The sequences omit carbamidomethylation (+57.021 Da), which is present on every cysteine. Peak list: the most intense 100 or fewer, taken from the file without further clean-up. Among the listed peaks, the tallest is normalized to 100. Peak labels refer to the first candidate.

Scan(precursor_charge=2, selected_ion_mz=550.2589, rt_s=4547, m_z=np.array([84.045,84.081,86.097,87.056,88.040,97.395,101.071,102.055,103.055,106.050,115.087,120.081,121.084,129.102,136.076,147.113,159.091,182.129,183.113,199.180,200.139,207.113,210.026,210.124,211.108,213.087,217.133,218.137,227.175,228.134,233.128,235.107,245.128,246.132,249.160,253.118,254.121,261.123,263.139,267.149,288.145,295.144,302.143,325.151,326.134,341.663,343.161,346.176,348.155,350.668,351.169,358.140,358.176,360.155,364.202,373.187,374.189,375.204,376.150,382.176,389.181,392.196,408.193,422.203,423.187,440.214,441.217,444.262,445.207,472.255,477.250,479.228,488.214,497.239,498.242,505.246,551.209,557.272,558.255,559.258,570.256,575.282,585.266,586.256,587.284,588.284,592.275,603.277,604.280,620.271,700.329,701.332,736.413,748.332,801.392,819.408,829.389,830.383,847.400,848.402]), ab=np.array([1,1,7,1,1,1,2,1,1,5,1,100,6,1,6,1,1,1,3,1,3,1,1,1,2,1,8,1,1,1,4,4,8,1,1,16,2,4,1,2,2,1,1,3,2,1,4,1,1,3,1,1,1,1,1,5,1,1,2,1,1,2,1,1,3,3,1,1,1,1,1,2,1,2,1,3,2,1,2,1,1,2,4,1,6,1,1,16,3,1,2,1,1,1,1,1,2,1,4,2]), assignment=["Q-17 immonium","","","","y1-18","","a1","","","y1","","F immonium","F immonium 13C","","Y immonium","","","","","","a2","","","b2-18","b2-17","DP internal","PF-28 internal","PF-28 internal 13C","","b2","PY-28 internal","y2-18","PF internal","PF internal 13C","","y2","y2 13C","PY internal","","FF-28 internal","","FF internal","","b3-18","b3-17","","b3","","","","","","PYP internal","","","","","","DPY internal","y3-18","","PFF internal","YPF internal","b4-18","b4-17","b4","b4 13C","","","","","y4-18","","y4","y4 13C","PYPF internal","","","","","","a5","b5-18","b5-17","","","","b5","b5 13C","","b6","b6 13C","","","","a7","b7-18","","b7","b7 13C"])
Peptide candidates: {"QVDPYPFFS": "firm"}
Mods: none | Calculated mass: 1098.5022 Da | Intensity explained: 81% | Bond coverage: 7 of 8 | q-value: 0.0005 | Protein match: Uncharacterized protein (PLOB_00033580, A0ABN8NZN7) | Protein positions: 744-752 | Organism: Porites lobata | Measured neutral mass: 1098.503 Da

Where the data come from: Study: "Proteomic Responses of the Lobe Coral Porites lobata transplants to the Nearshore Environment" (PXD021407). The analysed material came from Porites lobata. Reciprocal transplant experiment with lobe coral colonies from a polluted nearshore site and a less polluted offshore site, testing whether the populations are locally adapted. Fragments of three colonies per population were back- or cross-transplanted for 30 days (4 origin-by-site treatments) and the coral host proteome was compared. Recorded for this sample: material: coral fragment; extract: host S9 post-mitochondrial protein fraction, tryptic digest. Proteolysis: trypsin. Instrument = Q Exactive; fragmentation = HCD.